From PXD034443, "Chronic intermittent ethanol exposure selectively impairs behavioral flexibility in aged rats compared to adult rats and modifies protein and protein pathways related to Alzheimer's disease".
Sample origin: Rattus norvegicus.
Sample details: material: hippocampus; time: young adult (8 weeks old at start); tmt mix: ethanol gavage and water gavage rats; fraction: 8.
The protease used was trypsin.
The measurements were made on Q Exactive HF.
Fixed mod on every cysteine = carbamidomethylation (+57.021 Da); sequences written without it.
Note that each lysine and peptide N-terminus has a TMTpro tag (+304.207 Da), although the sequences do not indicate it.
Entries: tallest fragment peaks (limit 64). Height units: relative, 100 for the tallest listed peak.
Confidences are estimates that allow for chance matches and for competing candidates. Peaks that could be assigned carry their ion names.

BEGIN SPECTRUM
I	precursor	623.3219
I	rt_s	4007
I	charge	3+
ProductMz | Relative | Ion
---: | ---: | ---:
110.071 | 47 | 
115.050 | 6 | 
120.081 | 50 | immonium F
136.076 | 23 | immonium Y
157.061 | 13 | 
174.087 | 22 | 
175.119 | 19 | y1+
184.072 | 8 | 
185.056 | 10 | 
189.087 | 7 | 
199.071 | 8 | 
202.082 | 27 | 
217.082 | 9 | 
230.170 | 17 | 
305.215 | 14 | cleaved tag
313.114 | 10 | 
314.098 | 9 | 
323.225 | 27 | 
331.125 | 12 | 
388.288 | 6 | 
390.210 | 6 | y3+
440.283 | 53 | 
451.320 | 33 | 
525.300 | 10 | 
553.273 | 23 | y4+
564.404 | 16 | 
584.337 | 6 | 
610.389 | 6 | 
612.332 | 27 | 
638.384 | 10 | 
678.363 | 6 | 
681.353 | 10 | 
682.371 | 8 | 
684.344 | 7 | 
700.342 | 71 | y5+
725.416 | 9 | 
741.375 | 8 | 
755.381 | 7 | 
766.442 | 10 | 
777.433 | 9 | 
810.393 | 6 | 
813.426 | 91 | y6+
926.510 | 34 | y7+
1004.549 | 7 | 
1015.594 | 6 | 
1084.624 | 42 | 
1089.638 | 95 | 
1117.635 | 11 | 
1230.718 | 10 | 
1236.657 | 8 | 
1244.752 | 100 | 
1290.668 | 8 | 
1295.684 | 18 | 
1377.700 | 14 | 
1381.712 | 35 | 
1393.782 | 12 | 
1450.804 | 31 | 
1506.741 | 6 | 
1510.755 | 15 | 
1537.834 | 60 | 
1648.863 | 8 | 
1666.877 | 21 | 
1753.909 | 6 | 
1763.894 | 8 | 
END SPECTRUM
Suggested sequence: NSESGYILFYQSR (prob. 99%)
PTMs: only the fixed ones | Calculated monoisotopic mass: 1866.9437 Da | Precursor error: +0.1 ppm | Cleavages seen: 6 of 12 | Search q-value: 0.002 | Order taken from the database: N1-Y6, Q11-S12